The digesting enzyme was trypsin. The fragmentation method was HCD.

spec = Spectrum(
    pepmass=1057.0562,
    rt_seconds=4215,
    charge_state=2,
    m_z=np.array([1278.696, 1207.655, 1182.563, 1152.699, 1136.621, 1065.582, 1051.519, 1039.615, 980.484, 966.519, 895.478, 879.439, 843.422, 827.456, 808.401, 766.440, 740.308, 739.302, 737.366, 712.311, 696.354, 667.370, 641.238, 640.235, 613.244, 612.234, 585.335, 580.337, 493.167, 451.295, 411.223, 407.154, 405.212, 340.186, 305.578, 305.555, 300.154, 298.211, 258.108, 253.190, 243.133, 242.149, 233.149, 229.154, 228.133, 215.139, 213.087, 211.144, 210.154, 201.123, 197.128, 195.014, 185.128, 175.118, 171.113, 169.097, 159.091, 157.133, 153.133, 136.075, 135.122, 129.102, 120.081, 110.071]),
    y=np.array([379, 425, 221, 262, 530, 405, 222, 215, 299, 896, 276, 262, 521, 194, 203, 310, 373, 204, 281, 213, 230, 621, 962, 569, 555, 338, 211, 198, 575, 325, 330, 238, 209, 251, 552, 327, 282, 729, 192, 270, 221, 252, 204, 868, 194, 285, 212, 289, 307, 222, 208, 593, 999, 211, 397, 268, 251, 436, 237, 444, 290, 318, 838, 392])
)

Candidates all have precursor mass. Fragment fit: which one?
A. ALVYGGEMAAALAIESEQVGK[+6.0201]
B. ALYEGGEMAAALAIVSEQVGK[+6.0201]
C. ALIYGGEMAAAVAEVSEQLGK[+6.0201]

ALIYGGEMAAAVAEVSEQLGK[+6.0201], candidate C.

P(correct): 90%
Labelled peaks:
185.128 → b2
966.519 → y9
298.211 → b3
667.370 → y6
1136.621 → y11
136.075 → Imm-Y
157.133 → a2
1207.655 → y12
1065.582 → y10
1278.696 → y13
451.295 → y4
766.440 → y7
210.154 → y2
135.122 → y1-H2O
300.154 → int(VAE)
895.478 → y8
242.149 → int(AAV)
407.154 → int(YGGE)
153.133 → y1
580.337 → y5